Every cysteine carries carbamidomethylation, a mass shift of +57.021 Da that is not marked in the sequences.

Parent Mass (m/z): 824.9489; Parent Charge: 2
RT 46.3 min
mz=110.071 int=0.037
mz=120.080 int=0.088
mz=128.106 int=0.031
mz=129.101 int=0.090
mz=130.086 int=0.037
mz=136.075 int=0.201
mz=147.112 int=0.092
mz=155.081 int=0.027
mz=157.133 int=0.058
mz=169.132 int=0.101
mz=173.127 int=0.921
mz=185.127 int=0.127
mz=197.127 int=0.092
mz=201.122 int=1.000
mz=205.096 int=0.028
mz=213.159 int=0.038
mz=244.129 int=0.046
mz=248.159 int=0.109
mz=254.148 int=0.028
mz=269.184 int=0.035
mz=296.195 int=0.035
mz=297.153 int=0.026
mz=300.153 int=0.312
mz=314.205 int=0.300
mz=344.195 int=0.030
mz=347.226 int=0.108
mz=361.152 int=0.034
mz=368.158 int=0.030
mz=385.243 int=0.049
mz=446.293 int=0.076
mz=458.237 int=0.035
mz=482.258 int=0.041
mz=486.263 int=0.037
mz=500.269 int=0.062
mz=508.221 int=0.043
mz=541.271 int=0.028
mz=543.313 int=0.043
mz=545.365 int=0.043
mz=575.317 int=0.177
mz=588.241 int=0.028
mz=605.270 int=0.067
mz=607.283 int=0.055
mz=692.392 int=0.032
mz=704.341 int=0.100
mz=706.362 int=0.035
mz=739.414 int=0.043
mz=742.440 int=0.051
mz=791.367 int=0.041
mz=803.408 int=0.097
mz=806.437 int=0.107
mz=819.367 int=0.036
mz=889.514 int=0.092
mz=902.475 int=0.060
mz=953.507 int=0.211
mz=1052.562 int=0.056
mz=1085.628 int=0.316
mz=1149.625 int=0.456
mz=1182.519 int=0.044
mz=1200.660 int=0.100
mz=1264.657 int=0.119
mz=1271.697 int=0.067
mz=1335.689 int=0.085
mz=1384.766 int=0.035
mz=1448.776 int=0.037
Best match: TVLADPVFNM(+15.99)VVVTK
Reliability: secure
Monoisotopic mass: 1647.8906 Da | Bonds covered: 13 of 14 | Precursor neutral mass: 1647.883 Da | Stretches of unproven order: T1-V2
Annotation:
147.112 y1
248.159 y2
347.226 y3
446.293 y4
545.365 y5
692.392 y6
806.437 y7
953.507 y8
1052.562 y9
1149.625 y10
575.317 y10++
1264.657 y11
1335.689 y12
1448.776 y13
201.122 b2
314.205 b3
385.243 b4
500.269 b5
129.101 y1-H2O
130.086 y1-NH3
742.440 y7-CH4SO
889.514 y8-CH4SO
1085.628 y10-CH4SO
1200.660 y11-CH4SO
1271.697 y12-CH4SO
1384.766 y13-CH4SO
296.195 b3-H2O
482.258 b5-H2O
173.127 a2
157.133 int(LA-CO)
169.132 int(PV-CO)
185.127 int(LA)
197.127 int(PV)
213.159 int(VL)
300.153 int(LAD)
344.195 int(PVF)
361.152 int(NM(+15.99)V)
458.237 int(PVFN)
508.221 int(VFNM(+15.99))
605.270 int(PVFNM(+15.99))
704.341 int(PVFNM(+15.99)V)
120.080 imm F

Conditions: Proteins were subjected to digestion with trypsin. The fragmentation method was HCD, and the measurements were made on Orbitrap Exploris 480.